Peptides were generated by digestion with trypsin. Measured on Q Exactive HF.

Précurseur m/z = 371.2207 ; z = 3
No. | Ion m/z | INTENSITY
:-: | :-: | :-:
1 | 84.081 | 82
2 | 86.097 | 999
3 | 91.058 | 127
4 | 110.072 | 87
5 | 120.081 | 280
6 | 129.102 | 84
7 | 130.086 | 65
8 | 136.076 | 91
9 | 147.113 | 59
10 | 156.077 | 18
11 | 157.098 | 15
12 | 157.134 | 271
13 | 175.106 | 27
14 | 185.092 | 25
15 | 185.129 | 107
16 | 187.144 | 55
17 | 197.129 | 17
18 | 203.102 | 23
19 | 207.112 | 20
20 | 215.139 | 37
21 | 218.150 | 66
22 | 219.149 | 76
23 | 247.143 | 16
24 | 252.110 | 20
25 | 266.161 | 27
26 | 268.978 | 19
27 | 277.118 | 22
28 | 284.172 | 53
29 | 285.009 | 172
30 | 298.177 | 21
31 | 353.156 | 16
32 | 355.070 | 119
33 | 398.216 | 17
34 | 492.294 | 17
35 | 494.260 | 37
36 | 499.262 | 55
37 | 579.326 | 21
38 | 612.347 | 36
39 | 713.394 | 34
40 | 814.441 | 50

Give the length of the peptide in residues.
The peptide is 10 residues long.

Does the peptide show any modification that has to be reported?
No, there is none to report.

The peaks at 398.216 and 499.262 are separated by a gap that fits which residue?
The spacing comes out at 101.046. That corresponds to threonine (T), residue mass 101.048.

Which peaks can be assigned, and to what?
- y1 +K, 147.113
- y2 +H, 284.172
- y3 +N, 398.216
- y4 +T, 499.262
- y5 +L, 612.347
- y6 +T, 713.394
- y7 +T, 814.441
- b2 +IA, 185.129
- y1-18, 129.102
- y1-17, 130.086
- y2-18, 266.161
- a2, 157.134
- internal TT-28, 175.106
- internal TT-18, 185.092
- internal IT-28, 187.144
- internal IT-18, 197.129
- internal TT, 203.102
- internal IT, 215.139
- internal NH, 252.110
- internal TNH, 353.156
- imm(K-17), 84.081
- imm(L/I), 86.097
- imm(H), 110.072

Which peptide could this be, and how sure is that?
IAITTLTNHK [99%]